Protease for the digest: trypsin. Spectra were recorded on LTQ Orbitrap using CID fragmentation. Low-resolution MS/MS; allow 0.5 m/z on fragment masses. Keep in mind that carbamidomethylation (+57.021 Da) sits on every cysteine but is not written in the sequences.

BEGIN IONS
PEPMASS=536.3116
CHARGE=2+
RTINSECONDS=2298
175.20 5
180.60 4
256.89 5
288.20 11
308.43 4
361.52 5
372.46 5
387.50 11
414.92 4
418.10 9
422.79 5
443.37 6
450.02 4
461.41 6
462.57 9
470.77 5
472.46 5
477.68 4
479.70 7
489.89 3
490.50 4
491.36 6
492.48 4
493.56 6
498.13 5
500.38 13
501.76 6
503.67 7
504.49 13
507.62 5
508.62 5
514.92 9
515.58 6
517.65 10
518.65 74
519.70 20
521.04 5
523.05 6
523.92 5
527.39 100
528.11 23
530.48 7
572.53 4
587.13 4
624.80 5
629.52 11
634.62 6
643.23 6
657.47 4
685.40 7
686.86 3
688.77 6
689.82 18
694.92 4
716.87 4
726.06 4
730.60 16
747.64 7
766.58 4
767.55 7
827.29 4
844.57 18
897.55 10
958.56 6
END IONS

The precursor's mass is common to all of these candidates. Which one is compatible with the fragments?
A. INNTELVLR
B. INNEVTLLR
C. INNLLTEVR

It's A: INNTELVLR.

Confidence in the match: 99%
Ions assigned: 175.20 (y1); 288.20 (y2); 387.50 (y3); 443.37 (b4); 500.38 (y4); 527.39 (parent-H2O^2); 572.53 (b5); 629.52 (y5); 685.40 (b6); 730.60 (y6); 766.58 (b7-H2O); 767.55 (b7-NH3); 844.57 (y7); 897.55 (b8); 958.56 (y8)